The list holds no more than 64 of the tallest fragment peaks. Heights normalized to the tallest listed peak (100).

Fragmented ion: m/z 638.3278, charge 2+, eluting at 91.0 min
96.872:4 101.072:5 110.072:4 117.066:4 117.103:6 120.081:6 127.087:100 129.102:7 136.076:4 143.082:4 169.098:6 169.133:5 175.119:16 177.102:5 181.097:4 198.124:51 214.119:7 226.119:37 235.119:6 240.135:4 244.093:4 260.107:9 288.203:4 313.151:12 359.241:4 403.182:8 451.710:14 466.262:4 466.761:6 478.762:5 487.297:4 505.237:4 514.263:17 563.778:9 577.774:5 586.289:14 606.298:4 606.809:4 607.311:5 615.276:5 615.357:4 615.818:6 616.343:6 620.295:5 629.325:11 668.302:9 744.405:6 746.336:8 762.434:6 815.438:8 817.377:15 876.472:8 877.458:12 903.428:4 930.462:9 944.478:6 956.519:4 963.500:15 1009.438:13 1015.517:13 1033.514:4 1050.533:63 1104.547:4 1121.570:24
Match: (cam)-PASSNFQQAIR (moderate, 80%); alternatively something unlisted (very weak, 20%)
Observed mass: 1274.641 Da
Ion assignments:
175.119,y1 +R
288.203,y2 +I
359.241,y3 +A
487.297,y4 +Q
615.357,y5 +Q
876.472,y7 +NF
963.500,y8 +S
1050.533,y9 +S
1121.570,y10 +A
226.119,b2 +(cam)-PA
313.151,b3 +S
1033.514,y9-NH3
1104.547,y10-NH3
127.087,a1
198.124,a2
629.325,parent-H2O++
101.072,imm Q
120.081,imm F

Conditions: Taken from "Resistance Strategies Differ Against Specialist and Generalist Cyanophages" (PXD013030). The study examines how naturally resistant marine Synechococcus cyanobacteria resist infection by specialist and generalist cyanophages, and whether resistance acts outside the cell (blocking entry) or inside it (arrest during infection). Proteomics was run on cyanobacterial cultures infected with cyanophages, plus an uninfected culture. The sample: organism: Synechococcus; treatment: cyanophage infection. The proteins underwent trypsin digestion. The fragmentation method was HCD, and the measurements were made on Q Exactive.